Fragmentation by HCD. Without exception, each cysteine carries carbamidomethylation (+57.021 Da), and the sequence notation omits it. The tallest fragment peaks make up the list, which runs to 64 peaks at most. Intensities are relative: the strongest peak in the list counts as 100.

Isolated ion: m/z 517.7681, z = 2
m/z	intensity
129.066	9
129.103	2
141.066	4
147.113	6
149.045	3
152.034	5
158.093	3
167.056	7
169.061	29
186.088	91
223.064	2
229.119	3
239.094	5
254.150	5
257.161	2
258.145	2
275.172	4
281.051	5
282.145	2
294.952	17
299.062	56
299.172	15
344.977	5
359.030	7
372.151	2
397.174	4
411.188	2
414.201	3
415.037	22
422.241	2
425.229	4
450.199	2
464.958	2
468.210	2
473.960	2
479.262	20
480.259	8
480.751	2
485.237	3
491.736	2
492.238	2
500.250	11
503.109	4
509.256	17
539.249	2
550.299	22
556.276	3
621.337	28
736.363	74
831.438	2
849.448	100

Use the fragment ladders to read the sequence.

The neutral mass is 1033.522 Da for the 2+ precursor at m/z 517.7681.

y ladder, read from the C-terminal end, beginning with water plus a proton (19.018):
y1 147.113: +128.095 = K
y2 275.172: +128.059 = Q
y3 422.241: +147.069 = F
y4 479.262: +57.021 = G
y5 550.299: +71.037 = A
y6 621.337: +71.038 = A
y7 736.363: +115.026 = D
y8 849.448: +113.085 = L/I
Last y ion to whole peptide (MH+): 185.08 = tentatively A + N, or G + Q, order unknown

b series | from N-terminus | start H+ (1.007):
b2 186.088: +185.081 = tentatively A + N, or G + Q, order unknown
b3 299.172: +113.084 = L/I
b4 414.201: +115.029 = D
b5 485.237: +71.036 = A
b6 556.276: +71.039 = A

The steps fix <185.081>LDAAGFQK, where a mass stands for residues that they leave open. Each L may be isoleucine.

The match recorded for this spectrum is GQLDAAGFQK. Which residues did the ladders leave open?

The gap of 185.081 is GQ, calculated 185.080.
The whole peptide comes to 1033.519 Da, against 1033.522 measured.

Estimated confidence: 99%
Marked peaks: AG internal (129.066), y1-18 (129.103), y1 (147.113), a2 (158.093), b2-17 (169.061), b2 (186.088), LD internal (229.119), y2-18 (257.161), y2-17 (258.145), y2 (275.172), b3-17 (282.145), b3 (299.172), b4-17 (397.174), b4 (414.201), y3 (422.241), y8(2+) (425.229), b5-17 (468.210), y4 (479.262), b5 (485.237), p-17(2+) (509.256), b6-17 (539.249), y5 (550.299), b6 (556.276), y6 (621.337), y7 (736.363), y8-18 (831.438), y8 (849.448)